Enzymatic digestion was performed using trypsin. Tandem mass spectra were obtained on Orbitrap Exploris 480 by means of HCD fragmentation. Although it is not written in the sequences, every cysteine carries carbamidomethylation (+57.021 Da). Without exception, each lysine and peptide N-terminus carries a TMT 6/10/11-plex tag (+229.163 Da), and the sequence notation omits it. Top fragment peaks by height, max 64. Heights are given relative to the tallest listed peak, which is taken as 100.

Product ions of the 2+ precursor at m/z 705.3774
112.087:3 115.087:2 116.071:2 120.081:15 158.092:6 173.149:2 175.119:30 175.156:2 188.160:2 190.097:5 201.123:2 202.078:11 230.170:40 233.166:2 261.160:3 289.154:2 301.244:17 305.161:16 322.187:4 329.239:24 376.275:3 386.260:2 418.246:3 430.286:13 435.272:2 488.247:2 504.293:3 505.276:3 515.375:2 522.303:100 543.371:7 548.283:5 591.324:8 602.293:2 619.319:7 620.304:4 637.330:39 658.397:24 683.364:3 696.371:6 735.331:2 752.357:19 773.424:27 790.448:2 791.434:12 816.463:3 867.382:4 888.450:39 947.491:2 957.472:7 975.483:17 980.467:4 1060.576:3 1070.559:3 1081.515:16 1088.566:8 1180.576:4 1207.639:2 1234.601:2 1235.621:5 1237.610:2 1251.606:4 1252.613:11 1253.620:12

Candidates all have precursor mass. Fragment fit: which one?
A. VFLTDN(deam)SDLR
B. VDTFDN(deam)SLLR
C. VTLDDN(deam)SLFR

It's C: VTLDDN(deam)SLFR. b and y ions matched to peaks: 4 for A, 4 for B and 17 for C.

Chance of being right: 99%
Peak labels: 522.303 [y4]; 230.170 [intact tag]; 637.330 [y5]; 888.450 [b6]; 175.119 [y1]; 773.424 [b5]; 329.239 [b1]; 658.397 [b4]; 752.357 [y6]; 975.483 [b7]; 301.244 [a1]; 1081.515 [y9]; 305.161 [y2-NH3]; 120.081 [immonium F]; 430.286 [b2]; 1088.566 [b8]; 619.319 [y5-H2O]; 957.472 [b7-H2O]; 543.371 [b3]; 158.092 [y1-NH3]; 696.371 [p-H2O 2+]; 620.304 [y5-NH3]; 867.382 [y7]; 322.187 [y2]; 980.467 [y8]; 261.160 [int LF]; 505.276 [y4-NH3]; 504.293 [y4-H2O]; 1060.576 [a8]; 112.087 [immonium R-NH3]; 1070.559 [b8-H2O]; 418.246 [y3-NH3]; 435.272 [y3]; 947.491 [a7]; 201.123 [int SL]; 515.375 [a3]; 233.166 [int LF-CO]; 735.331 [y6-NH3]